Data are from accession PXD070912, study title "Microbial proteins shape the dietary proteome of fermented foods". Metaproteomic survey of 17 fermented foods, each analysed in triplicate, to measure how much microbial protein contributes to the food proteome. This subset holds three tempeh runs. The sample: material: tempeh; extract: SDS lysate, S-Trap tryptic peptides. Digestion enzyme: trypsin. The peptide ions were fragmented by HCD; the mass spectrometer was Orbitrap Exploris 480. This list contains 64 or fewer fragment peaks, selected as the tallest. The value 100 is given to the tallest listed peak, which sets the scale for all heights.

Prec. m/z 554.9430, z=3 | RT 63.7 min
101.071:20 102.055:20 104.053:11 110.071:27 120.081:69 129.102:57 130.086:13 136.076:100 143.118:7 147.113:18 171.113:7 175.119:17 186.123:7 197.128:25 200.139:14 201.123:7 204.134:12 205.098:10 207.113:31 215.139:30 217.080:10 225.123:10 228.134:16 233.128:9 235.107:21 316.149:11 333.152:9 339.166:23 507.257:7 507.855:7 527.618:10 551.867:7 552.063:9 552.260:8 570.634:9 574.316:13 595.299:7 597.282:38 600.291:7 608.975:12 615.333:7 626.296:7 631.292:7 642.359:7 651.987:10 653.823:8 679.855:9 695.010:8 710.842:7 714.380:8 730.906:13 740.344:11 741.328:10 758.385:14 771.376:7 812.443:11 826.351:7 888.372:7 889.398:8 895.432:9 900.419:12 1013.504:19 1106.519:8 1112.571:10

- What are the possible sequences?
  ELNLSPNHYDLYGK
Match probability: 99%

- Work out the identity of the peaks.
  [(147.11, "y(1)"), (204.13, "y(2)"), (595.30, "y(5)"), (895.43, "y(7)"), (1106.52, "y(9)"), (597.28, "y(10)^2+"), (653.82, "y(11)^2+"), (710.84, "y(12)^2+"), (129.10, "y(1)-H2O"), (130.09, "y(1)-NH3"), (186.12, "y(2)-H2O"), (225.12, "b(2)-H2O"), (339.17, "b(3)-H2O"), (102.06, "a(1)"), (215.14, "a(2)"), (110.07, "Imm-H"), (136.08, "Imm-Y")]

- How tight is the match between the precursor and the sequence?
  +1.3 ppm, based on a calculated m/z of 554.9423.

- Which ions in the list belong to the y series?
  y1, y2, y5, y7, y9, y10, y11 and y12.

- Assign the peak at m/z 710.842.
  Ion y(12)^2+ is the peak at m/z 710.842: the last 12 residues (NLSPNHYDLYGK), charge 2+.